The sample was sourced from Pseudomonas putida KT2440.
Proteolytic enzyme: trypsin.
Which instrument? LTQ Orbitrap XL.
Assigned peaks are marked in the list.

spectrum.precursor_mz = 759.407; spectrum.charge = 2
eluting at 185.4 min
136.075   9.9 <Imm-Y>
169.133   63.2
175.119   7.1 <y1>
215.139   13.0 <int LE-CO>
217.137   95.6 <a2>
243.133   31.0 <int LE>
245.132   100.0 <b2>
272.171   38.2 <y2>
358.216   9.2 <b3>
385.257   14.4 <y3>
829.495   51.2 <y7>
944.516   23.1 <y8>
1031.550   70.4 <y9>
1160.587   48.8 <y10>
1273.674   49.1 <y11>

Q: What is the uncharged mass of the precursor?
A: 1516.799 Da, obtained as 2 × (m/z − 1.00728).

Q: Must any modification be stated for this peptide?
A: No reportable modification.

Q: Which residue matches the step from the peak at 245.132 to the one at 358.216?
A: The two peaks differ by 113.084; this matches leucine or isoleucine (L/I), residue mass 113.084.

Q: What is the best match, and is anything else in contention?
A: LMLESDAPYLLPR
Match confidence: 0.99